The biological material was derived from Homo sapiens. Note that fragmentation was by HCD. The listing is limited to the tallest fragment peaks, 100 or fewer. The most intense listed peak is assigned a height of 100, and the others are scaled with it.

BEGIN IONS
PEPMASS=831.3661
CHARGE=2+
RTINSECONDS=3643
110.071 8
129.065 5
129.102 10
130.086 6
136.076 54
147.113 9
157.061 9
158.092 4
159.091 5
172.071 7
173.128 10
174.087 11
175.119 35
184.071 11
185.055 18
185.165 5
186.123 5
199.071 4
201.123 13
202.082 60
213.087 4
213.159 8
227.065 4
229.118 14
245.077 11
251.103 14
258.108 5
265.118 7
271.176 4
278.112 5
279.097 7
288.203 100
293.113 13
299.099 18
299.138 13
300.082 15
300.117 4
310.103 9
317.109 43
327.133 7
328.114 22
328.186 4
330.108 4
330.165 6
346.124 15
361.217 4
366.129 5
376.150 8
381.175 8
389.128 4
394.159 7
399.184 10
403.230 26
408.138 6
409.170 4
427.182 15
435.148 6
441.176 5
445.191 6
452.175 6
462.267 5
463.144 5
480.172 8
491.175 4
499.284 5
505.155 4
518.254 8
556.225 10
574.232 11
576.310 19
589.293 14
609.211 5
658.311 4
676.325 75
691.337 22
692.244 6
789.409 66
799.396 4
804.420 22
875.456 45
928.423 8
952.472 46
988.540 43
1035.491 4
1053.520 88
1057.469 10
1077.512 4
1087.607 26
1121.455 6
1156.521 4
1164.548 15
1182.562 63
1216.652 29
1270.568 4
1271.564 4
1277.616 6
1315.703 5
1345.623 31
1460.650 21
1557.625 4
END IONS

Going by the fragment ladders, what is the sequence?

For precursor m/z 831.3661 and charge 2+: neutral mass 1660.718 Da.

The y ions, taken from the C-terminus, build up from water plus a proton (19.018):
y1 175.119: +156.101 = R
y2 288.203: +113.084 = L/I
y3 403.230: +115.027 = D
y4 518.254: +115.024 = D
y5 589.293: +71.039 = A
y6 676.325: +87.032 = S
y7 789.409: +113.084 = L/I
y8 952.472: +163.063 = Y
y9 1053.520: +101.048 = T
y10 1182.562: +129.042 = E
y11 1345.623: +163.061 = Y
y12 1460.650: +115.027 = D
Last y ion to whole peptide (MH+): 201.07 = a gap (could be N + S, in either order)

Here is the b series, read from the N-terminus and starting from a proton (1.007):
b2 202.082: +201.075 = a gap (could be N + S, in either order)
b3 317.109: +115.027 = D
b4 480.172: +163.063 = Y
b5 609.211: +129.039 = E

Combined: (201.075 Da)DYETYLSADDLR. These steps give only the mass of each gap. Mass does not tell L from I, so L stands for either.

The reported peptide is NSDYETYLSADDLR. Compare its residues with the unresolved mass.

201.075 Da is NS, whose residues add up to 201.075.
Whole peptide: calculated 1660.722 Da, measured 1660.718.

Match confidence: 99%
Assigned peaks: 288.203 is y2 | 1053.520 is y9 | 676.325 is y6 | 789.409 is y7 | 1182.562 is y10 | 202.082 is b2 | 136.076 is immonium Y | 952.472 is y8 | 317.109 is b3 | 175.119 is y1 | 1345.623 is y11 | 403.230 is y3 | 1460.650 is y12 | 185.055 is b2-NH3 | 299.099 is b3-H2O | 1164.548 is y10-H2O | 300.082 is b3-NH3 | 589.293 is y5 | 229.118 is DL internal | 251.103 is DY-CO internal | 201.123 is LS internal | 293.113 is YE internal | 174.087 is a2 | 184.071 is b2-H2O | 173.128 is LS-CO internal | 480.172 is b4 | 376.150 is YET-H2O internal | 518.254 is y4 | 394.159 is YET internal | 265.118 is TY internal | 279.097 is DY internal | 408.138 is DYE internal | 452.175 is a4 | 692.244 is b6-H2O | 609.211 is b5 | 463.144 is b4-NH3 | 366.129 is SDY internal | 158.092 is y1-NH3 | 658.311 is y6-H2O | 271.176 is y2-NH3 | 389.128 is SADD internal